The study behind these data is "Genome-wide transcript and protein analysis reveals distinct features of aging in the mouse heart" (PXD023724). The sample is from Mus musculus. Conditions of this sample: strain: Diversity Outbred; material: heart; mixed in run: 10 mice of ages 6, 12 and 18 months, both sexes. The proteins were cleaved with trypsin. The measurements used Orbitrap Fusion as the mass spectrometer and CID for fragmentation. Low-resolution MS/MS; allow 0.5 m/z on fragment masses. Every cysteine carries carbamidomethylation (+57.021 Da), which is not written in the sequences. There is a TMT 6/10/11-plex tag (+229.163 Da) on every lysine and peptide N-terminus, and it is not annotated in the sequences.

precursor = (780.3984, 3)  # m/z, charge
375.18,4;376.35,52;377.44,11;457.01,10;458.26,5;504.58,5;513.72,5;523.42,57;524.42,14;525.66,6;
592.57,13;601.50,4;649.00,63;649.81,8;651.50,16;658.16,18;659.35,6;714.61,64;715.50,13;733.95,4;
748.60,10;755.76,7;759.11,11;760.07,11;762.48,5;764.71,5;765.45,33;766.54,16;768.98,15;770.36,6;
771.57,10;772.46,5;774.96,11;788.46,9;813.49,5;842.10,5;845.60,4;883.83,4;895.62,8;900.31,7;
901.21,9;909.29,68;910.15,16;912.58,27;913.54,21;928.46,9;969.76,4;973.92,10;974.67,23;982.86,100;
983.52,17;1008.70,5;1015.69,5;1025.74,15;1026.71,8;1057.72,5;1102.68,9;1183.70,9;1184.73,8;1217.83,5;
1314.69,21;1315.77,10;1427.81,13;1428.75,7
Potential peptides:
- SGYEFDEGSIIFNQFK (high, 99%)
Molecular formula: C103[13C]8H161N21[15N]2O32 | Calculated mass: 2338.1887 Da | Error: -6.6 ppm | Organism: Mus musculus | Residues the ladder does not order: S1-G2, Y3-F5, E7-S9
Peaks accounted for: b15^2+ = 982.86, b14^2+ = 909.29, b11^2+ = 714.61, b10-18^2+ = 649.00, y2 = 523.42, y1 = 376.35, y4 = 765.45, y5 = 912.58, y14-18^2+ = 974.67, b10 = 1314.69, b10^2+ = 658.16, y14^2+ = 983.52, y4 M+1 = 766.54, y3 = 651.50, y6 = 1025.74, y2 M+1 = 524.42, b11 = 1427.81, b9-18^2+ = 592.57, y1 M+1 = 377.44, y5^2+ = 457.01, b10 M+1 = 1315.77, b6 = 928.46, y5-17 = 895.62, y6 M+1 = 1026.71, b11 M+1 = 1428.75, y6-17 = 1008.70, b5 = 813.49, b9^2+ = 601.50